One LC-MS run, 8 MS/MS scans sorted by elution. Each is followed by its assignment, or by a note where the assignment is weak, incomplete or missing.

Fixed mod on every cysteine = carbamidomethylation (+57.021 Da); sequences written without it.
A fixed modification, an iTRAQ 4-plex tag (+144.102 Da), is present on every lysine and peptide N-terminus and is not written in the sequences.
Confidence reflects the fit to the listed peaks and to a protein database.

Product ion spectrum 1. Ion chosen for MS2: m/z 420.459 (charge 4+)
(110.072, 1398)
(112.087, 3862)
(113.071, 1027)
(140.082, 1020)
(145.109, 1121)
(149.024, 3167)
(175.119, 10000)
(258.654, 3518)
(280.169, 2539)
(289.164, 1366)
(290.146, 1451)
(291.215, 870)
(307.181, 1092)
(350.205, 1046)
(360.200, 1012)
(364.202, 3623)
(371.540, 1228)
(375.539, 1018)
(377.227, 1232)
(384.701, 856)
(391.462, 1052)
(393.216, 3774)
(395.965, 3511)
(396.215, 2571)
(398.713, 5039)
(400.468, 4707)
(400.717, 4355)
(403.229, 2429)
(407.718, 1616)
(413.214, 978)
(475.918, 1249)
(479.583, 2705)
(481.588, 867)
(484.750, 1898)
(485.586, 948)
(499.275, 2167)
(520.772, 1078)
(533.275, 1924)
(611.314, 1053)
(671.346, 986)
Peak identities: no ion series assigned
Top hit: no peptide assigned

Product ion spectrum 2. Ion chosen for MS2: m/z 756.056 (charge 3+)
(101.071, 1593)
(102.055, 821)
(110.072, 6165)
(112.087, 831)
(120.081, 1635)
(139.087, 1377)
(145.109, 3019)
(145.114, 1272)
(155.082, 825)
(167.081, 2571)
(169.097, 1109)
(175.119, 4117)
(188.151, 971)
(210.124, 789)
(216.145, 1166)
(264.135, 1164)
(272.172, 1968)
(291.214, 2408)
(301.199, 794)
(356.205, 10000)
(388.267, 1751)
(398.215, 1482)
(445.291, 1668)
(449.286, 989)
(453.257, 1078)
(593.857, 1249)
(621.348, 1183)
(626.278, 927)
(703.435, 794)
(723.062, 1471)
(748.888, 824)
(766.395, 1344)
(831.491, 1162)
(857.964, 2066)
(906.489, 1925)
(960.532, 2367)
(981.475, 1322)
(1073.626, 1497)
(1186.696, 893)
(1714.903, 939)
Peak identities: no ion series assigned
Top hit: unidentified

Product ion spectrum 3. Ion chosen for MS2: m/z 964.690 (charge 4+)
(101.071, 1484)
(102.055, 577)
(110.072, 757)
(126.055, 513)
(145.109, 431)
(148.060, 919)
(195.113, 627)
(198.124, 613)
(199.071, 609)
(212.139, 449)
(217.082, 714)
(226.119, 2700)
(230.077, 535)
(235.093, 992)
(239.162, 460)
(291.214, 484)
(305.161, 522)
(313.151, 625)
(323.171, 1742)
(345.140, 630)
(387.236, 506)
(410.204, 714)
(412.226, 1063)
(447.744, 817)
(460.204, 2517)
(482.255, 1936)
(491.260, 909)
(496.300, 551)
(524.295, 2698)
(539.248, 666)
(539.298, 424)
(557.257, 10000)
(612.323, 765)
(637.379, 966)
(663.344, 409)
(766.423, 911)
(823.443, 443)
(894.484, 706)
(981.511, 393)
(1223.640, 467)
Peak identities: no ion series assigned
Top hit: no peptide assigned

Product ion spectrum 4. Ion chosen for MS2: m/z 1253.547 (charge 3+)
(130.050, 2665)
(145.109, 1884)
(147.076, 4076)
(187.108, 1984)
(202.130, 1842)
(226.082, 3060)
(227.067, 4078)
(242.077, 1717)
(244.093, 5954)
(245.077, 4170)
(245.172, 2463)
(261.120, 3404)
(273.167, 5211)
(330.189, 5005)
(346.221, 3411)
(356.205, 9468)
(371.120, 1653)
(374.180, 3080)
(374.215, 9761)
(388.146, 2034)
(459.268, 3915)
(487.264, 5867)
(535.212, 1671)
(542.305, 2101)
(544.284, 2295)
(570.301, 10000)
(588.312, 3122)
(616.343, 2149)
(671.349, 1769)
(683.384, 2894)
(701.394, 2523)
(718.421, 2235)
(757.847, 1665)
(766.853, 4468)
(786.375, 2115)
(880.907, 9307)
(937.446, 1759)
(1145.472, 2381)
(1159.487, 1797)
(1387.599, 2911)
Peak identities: no ion series assigned
Top hit: not identified

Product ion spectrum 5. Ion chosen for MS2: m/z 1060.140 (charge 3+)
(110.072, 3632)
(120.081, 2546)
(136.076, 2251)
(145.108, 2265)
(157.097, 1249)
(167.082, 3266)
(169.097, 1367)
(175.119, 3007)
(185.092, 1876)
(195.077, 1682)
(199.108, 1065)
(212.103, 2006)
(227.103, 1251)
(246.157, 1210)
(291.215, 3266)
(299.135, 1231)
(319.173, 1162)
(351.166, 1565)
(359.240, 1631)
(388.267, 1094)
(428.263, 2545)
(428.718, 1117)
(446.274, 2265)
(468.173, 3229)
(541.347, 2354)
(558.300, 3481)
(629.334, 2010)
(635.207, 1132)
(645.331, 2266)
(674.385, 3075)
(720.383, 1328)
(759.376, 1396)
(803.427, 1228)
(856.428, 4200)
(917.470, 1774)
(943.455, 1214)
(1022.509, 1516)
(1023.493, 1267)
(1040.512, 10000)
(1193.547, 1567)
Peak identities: no ion series assigned
Top hit: no peptide assigned

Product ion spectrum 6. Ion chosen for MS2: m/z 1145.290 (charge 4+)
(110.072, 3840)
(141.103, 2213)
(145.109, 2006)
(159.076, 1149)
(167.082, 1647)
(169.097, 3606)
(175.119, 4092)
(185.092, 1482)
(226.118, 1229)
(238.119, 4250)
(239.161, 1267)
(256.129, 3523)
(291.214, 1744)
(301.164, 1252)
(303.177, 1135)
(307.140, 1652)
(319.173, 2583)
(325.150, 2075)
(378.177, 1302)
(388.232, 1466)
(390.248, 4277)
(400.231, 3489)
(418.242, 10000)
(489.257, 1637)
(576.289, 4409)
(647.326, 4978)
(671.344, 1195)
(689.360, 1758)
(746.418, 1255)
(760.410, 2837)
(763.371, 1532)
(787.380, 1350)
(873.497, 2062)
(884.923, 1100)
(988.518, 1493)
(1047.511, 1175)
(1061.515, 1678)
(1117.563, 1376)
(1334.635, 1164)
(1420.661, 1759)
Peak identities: no ion series assigned
Top hit: no peptide assigned

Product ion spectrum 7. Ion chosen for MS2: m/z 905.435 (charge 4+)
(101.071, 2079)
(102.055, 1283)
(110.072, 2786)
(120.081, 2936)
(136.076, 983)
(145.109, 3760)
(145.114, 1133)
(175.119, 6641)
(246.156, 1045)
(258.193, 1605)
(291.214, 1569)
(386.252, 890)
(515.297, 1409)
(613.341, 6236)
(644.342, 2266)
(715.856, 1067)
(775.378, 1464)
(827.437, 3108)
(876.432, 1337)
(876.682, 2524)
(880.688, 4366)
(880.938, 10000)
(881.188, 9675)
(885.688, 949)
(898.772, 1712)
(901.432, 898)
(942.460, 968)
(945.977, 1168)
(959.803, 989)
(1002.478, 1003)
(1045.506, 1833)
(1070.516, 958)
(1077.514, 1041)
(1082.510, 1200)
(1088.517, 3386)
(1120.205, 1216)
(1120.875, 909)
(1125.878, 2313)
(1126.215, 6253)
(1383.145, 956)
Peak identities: no ion series assigned
Top hit: unidentified

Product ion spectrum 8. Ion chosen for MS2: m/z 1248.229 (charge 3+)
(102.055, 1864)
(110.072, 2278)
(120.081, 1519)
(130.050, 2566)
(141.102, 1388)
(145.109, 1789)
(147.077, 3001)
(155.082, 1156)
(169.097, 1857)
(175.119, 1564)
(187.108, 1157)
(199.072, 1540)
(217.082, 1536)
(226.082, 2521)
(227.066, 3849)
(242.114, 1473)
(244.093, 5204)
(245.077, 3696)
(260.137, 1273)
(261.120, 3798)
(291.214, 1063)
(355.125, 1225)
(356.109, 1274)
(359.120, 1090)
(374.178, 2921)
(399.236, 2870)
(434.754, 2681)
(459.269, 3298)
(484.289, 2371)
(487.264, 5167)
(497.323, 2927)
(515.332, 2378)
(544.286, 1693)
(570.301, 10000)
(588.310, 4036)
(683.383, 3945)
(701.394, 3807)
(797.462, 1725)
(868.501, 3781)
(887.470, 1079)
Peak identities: no ion series assigned
Top hit: none found

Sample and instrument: Organism(s): Mus musculus. Urea/thiourea lysis, reduction/alkylation, trypsin digestion, 4-plex iTRAQ labelling, phosphopeptide enrichment into single, multi and non-phosphorylated pools, offline HILIC fractionation (10 fractions), DDA on Q Exactive Plus. The proteins were cleaved with trypsin.